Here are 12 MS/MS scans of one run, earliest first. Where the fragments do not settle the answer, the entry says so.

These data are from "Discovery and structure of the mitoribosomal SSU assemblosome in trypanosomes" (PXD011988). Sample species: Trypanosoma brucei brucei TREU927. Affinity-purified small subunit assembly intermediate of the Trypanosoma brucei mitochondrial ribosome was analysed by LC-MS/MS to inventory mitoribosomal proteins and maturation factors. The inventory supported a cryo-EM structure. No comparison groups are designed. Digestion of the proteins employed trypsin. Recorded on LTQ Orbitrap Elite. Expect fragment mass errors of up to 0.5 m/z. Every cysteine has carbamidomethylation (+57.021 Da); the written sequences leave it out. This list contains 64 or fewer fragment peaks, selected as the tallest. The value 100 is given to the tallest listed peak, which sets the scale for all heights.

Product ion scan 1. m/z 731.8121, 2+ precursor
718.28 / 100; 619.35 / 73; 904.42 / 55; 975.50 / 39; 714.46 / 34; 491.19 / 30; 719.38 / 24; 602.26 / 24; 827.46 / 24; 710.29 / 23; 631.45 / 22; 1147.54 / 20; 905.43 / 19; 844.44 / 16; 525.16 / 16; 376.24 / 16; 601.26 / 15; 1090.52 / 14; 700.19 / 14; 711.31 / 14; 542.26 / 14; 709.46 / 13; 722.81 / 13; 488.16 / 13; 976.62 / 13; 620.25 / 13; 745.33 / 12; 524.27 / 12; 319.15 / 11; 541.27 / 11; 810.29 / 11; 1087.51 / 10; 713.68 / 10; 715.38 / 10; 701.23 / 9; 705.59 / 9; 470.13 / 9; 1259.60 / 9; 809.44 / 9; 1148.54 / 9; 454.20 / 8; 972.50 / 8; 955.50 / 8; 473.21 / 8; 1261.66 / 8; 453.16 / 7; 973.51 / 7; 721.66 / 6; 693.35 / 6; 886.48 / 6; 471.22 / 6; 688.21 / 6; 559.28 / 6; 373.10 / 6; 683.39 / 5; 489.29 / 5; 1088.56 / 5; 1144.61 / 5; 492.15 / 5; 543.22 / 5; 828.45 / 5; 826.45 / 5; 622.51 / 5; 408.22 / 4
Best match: SNNGDAWVQDGN[Deamidated]GK (confidence 98%)
Explained peaks: 718.28 -> y7; 619.35 -> y6; 904.42 -> y8; 975.50 -> y9; 491.19 -> y5; 719.38 -> y7 isotope; 602.26 -> y6-NH3; 827.46 -> b8-NH3; 631.45 -> y12 2+; 1147.54 -> y11; 905.43 -> y8 isotope; 844.44 -> b8; 376.24 -> y4; 601.26 -> y6-H2O; 1090.52 -> y10; 542.26 -> b6-NH3; 722.81 -> precursor-H2O 2+; 488.16 -> b5; 976.62 -> y9 isotope; 620.25 -> y6 isotope; 745.33 -> b7; 319.15 -> y3; 541.27 -> b6-H2O; 1087.51 -> b10; 470.13 -> b5-H2O; 1259.60 -> b12; 1148.54 -> y11 isotope; 972.50 -> b9; 955.50 -> b9-NH3; 473.21 -> y5-H2O; 1261.66 -> y12; 886.48 -> y8-H2O; 559.28 -> b6; 373.10 -> b4; 489.29 -> b5 isotope; 1088.56 -> b10 isotope; 1144.61 -> b11; 492.15 -> y5 isotope; 543.22 -> b6-NH3 isotope; 828.45 -> b8-NH3 isotope; 826.45 -> b8-H2O

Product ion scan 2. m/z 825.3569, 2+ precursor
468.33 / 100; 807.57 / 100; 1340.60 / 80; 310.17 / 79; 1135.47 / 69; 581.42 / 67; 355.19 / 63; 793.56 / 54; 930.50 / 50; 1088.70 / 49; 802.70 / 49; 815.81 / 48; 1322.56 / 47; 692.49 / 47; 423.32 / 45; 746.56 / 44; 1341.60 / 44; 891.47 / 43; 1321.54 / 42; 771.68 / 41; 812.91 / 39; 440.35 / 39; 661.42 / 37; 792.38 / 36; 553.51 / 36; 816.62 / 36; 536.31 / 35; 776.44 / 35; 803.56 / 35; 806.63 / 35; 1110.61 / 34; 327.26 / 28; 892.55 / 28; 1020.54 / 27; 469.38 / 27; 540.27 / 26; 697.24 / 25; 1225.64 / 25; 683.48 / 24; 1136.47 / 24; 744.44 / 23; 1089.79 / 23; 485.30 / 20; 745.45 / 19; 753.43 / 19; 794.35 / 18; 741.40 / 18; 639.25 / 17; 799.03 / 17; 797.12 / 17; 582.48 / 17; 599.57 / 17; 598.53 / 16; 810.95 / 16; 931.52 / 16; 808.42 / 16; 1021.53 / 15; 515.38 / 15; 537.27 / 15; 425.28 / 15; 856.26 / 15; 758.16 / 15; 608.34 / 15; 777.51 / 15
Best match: GTGLWDEDHVN[Deamidated]DYK (confidence 99%)
Explained peaks: 1340.60 -> b12; 310.17 -> y2; 1135.47 -> y9; 1322.56 -> b12-H2O; 746.56 -> y12 2+; 1341.60 -> b12 isotope; 891.47 -> y7; 1321.54 -> y10; 661.42 -> y10 2+; 776.44 -> y6; 1110.61 -> b10; 892.55 -> y7 isotope; 1020.54 -> y8; 540.27 -> y4; 1225.64 -> b11; 1136.47 -> y9 isotope; 741.40 -> b7-H2O; 639.25 -> y5; 797.12 -> y13 2+; 1021.53 -> y8 isotope; 515.38 -> b5; 425.28 -> y3; 777.51 -> y6 isotope

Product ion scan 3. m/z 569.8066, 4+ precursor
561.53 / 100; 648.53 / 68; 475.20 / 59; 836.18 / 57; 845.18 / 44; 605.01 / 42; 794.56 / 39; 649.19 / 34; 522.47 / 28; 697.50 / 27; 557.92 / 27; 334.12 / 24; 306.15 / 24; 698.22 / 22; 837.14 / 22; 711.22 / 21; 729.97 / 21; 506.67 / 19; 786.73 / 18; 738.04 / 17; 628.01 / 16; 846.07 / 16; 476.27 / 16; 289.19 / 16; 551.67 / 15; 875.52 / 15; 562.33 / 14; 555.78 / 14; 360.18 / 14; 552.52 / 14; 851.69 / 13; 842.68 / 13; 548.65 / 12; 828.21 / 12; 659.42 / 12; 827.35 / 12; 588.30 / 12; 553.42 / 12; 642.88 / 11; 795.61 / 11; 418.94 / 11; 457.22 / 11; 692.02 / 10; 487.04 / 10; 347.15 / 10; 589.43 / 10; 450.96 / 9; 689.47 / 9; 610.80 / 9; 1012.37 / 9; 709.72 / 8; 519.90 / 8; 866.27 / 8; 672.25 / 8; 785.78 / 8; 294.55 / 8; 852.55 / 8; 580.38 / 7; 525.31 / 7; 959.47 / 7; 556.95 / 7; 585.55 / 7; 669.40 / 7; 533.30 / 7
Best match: WFIQPGRHPNPSGLTLN[Deamidated]GRK (confidence 95%)
Explained peaks: 648.53 -> y18 3+; 475.20 -> y4; 836.18 -> b15-H2O 2+; 845.18 -> b15 2+; 794.56 -> b14 2+; 522.47 -> y10 2+; 334.12 -> b2; 306.15 -> a2; 738.04 -> b13 2+; 628.01 -> y12 2+; 476.27 -> y4 isotope; 360.18 -> y3; 851.69 -> y16 2+; 588.30 -> y5; 457.22 -> y4-H2O; 689.47 -> y6; 709.72 -> b12 2+; 672.25 -> b5; 294.55 -> y5 2+; 959.47 -> b17 2+

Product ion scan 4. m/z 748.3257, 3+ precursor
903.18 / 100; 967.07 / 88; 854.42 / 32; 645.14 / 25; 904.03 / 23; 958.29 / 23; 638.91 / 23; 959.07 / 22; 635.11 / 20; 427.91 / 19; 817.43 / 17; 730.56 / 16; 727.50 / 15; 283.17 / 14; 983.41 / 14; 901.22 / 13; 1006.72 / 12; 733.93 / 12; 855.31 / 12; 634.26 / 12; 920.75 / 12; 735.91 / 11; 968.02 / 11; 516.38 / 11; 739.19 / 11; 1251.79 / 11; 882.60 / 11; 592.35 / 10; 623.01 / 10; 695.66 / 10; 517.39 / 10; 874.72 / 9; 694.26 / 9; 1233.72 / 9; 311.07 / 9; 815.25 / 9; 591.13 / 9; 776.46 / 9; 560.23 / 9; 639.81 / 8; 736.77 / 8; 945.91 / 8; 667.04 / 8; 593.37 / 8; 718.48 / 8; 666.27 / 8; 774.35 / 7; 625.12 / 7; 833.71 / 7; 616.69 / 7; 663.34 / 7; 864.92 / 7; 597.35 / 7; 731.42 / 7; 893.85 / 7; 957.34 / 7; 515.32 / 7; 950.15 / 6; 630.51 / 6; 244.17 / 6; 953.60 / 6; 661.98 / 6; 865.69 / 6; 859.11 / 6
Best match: YFQGDSTINVIEPCSYDGR and a sodium ion in place of a proton (+21.982 Da), position not fixed by the fragments (confidence 40%)
Explained peaks: 903.18 -> y16 2+; 967.07 -> y17 2+; 854.42 -> y7; 427.91 -> y7 2+; 283.17 -> a2; 983.41 -> y8; 1006.72 -> b17 2+; 855.31 -> y7 isotope; 739.19 -> y6-H2O; 695.66 -> b12 2+; 874.72 -> y15 2+; 311.07 -> b2; 597.35 -> y5; 893.85 -> y16-H2O 2+

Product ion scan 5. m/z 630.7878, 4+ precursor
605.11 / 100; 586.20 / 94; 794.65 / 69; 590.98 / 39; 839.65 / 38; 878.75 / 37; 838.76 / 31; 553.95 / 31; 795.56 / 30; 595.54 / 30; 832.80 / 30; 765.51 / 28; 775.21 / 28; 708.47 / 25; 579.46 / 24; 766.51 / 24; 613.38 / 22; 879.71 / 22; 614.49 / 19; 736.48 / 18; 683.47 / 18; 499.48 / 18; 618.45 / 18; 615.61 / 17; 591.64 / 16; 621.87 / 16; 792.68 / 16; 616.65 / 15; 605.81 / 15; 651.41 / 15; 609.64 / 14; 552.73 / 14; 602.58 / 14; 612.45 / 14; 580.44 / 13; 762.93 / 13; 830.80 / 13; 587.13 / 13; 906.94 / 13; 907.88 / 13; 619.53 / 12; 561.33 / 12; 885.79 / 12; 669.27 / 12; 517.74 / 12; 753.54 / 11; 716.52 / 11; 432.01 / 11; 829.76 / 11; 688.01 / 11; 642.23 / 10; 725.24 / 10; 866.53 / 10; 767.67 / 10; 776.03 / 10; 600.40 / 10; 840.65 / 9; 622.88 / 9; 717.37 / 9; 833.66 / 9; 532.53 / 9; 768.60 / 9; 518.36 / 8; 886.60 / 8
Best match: HPDGTAEGPAGVDSAAIADVAQFSAK plus a calcium ion in place of two protons (+37.947 Da), site not determined (confidence 40%)
Explained peaks: 794.65 -> y16 2+; 878.75 -> y18 2+; 765.51 -> b8; 708.47 -> b7; 579.46 -> b6; 736.48 -> b16 2+; 621.87 -> b13 2+; 651.41 -> y6; 716.52 -> y14 2+; 432.01 -> b9 2+

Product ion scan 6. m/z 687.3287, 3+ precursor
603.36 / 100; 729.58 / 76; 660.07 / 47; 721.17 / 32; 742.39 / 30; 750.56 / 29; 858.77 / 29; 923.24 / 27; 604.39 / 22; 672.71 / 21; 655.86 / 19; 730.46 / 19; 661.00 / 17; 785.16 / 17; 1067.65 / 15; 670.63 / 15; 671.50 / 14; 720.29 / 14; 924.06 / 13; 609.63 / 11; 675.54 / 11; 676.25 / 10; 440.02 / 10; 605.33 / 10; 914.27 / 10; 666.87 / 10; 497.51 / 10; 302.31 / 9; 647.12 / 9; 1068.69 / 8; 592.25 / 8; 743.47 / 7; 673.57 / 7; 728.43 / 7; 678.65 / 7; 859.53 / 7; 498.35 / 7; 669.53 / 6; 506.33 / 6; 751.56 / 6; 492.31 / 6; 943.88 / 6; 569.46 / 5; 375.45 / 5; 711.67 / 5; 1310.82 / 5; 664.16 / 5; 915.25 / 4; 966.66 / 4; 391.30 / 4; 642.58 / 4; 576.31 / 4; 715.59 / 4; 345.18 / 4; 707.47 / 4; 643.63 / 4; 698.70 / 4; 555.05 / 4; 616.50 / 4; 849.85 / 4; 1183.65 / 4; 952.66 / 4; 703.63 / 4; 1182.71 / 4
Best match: TNEFIDPIDDKFPMSIR with a sodium ion in place of a proton (+21.982 Da) (unlocalised) (confidence 90%)
Explained peaks: 603.36 -> y5; 729.58 -> b12 2+; 660.07 -> y11 2+; 742.39 -> b6; 750.56 -> y6; 858.77 -> y14 2+; 923.24 -> y15 2+; 604.39 -> y5 isotope; 655.86 -> b11 2+; 785.16 -> y13 2+; 1067.65 -> b9; 440.02 -> y7 2+; 497.51 -> y8 2+; 302.31 -> y5 2+; 1068.69 -> b9 isotope; 743.47 -> b6 isotope; 728.43 -> y12 2+; 506.33 -> y4; 751.56 -> y6 isotope; 492.31 -> b4; 375.45 -> y3; 345.18 -> b3; 555.05 -> y9 2+; 952.66 -> b8; 1182.71 -> b10

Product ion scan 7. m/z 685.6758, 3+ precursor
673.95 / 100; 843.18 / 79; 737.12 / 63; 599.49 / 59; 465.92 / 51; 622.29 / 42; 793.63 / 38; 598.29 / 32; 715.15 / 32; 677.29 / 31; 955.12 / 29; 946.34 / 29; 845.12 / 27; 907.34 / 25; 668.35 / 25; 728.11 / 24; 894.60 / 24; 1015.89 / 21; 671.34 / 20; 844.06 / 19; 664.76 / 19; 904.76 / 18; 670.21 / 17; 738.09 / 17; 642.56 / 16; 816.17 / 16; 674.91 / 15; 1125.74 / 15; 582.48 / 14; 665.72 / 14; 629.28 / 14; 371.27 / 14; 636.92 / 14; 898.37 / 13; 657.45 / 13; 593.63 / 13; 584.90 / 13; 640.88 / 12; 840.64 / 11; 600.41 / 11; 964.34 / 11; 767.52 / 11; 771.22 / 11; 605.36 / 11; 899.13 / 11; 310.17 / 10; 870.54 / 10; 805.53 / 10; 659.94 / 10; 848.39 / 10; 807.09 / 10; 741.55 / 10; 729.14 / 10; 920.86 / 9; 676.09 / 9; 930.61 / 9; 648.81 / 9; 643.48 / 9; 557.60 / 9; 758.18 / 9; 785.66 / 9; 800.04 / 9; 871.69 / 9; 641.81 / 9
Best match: IEQVLPPDPSAVTFFQTK plus a calcium ion in place of two protons (+37.947 Da), site not determined (confidence 40%)
Explained peaks: 843.18 -> y15 2+; 737.12 -> y13 2+; 465.92 -> b8 2+; 793.63 -> y14 2+; 955.12 -> b17 2+; 907.34 -> y16 2+; 904.76 -> b16 2+; 670.21 -> y5; 1125.74 -> y10; 371.27 -> b3; 840.64 -> b15 2+; 771.22 -> y6; 870.54 -> y7; 930.61 -> b8

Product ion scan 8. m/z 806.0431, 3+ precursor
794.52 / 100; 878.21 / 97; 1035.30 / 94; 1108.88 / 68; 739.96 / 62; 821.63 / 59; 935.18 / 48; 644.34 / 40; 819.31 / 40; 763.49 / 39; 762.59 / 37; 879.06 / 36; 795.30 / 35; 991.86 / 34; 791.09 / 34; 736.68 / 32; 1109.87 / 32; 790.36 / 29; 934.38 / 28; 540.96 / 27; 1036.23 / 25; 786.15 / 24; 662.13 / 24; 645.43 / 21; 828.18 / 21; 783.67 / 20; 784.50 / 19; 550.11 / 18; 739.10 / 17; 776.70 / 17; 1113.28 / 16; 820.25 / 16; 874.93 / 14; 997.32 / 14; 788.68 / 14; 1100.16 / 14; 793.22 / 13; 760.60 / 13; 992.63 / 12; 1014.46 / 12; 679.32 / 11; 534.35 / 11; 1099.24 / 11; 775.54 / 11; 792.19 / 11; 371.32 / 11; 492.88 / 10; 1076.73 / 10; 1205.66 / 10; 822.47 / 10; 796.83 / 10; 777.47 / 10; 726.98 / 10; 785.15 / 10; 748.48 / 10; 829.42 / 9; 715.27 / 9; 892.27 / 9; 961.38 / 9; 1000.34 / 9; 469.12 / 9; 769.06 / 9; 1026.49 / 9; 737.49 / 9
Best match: EAFSNIIAVDLEQEGPMYPVR with a calcium ion in place of two protons (+37.947 Da) (unlocalised) (confidence 90%)
Explained peaks: 878.21 -> y15 2+; 1035.30 -> y18 2+; 1108.88 -> y19 2+; 821.63 -> y14 2+; 819.31 -> y7; 762.59 -> y6; 991.86 -> y17 2+; 736.68 -> y12 2+; 934.38 -> y16 2+; 786.15 -> y13 2+; 820.25 -> y7 isotope; 534.35 -> y4; 371.32 -> y3; 1205.66 -> y10

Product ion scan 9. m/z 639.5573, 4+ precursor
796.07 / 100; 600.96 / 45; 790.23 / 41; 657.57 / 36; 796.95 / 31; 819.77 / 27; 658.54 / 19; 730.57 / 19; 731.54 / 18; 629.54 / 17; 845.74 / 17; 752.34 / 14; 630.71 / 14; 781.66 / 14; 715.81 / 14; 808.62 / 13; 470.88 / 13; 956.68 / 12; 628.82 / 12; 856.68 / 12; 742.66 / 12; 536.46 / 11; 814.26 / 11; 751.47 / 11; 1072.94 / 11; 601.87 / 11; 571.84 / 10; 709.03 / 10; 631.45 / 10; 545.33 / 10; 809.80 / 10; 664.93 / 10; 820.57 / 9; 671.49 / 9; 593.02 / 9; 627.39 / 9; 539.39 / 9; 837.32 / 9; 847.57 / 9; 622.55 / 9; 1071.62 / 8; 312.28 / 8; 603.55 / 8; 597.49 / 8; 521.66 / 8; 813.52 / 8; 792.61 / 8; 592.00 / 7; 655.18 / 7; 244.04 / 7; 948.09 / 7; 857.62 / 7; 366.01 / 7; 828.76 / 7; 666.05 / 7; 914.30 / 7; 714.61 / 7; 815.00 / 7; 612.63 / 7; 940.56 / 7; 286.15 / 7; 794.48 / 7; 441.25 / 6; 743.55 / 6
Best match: no peptide assigned

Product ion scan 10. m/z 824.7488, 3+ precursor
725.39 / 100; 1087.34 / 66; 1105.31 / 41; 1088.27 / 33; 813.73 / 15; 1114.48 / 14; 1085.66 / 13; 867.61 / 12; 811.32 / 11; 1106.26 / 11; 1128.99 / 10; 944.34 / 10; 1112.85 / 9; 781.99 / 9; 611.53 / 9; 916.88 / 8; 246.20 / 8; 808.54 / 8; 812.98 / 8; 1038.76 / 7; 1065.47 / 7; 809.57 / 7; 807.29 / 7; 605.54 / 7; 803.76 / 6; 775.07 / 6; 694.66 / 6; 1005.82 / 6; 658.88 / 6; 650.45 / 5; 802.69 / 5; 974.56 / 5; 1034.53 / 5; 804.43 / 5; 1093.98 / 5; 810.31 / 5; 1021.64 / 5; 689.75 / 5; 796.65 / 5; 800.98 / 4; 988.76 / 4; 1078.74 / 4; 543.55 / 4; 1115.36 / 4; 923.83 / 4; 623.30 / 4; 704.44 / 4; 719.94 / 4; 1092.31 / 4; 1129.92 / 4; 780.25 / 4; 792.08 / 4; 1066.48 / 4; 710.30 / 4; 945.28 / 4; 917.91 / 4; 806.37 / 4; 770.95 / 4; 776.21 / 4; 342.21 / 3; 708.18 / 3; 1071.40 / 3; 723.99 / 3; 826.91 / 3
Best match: none found

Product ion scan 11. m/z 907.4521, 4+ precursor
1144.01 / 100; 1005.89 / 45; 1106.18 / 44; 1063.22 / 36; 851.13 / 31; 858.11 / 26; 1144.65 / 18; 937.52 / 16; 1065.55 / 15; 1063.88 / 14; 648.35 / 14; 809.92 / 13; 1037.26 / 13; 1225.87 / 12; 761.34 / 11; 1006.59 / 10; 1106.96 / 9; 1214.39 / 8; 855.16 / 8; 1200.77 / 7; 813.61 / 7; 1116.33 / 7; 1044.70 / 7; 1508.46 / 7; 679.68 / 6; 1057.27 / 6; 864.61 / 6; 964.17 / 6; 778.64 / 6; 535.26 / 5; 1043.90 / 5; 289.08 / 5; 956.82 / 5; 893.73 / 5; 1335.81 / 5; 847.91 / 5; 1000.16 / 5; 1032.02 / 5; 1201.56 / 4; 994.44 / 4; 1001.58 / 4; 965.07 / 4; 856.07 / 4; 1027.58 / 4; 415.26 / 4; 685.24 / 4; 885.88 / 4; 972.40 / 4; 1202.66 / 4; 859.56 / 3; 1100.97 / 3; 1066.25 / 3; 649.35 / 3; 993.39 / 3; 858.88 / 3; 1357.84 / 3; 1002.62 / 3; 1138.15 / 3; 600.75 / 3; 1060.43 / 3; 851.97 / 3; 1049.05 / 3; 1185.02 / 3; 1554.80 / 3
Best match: VVLEGDPLIELPVTGAEGDPFVHCGEILLMDNR + a sodium ion in place of a proton (+21.982 Da) (site open) (confidence 90%)
Explained peaks: 1144.01 -> y31 3+; 1005.89 -> y27 3+; 1106.18 -> y30 3+; 1063.22 -> y29 3+; 851.13 -> y14 2+; 1065.55 -> y19 2+; 648.35 -> y5; 809.92 -> y22 3+; 1037.26 -> y18 2+; 761.34 -> y6; 1214.39 -> y22 2+; 1200.77 -> b11; 813.61 -> b16 2+; 1116.33 -> y20 2+; 964.17 -> b19 2+; 535.26 -> y4; 289.08 -> y2; 1001.58 -> y17 2+; 649.35 -> y5 isotope; 1357.84 -> y11; 1060.43 -> y9; 1554.80 -> b15

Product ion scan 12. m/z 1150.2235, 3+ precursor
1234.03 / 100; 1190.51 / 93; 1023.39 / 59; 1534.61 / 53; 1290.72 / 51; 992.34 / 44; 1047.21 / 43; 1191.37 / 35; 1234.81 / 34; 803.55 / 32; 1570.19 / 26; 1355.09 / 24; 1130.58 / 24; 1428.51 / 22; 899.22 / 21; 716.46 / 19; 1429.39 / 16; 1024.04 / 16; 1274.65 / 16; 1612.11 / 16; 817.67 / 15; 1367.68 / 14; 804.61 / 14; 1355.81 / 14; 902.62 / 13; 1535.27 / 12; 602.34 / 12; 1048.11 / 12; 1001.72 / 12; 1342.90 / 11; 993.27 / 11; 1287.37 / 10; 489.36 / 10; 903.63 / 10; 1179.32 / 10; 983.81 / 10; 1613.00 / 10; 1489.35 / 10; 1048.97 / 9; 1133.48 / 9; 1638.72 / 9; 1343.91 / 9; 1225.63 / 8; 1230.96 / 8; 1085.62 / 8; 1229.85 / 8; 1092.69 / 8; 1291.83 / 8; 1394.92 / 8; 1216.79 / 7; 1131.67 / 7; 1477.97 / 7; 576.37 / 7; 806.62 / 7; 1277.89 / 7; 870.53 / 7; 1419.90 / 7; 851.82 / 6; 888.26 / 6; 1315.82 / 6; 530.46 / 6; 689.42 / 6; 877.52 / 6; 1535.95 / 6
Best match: unidentified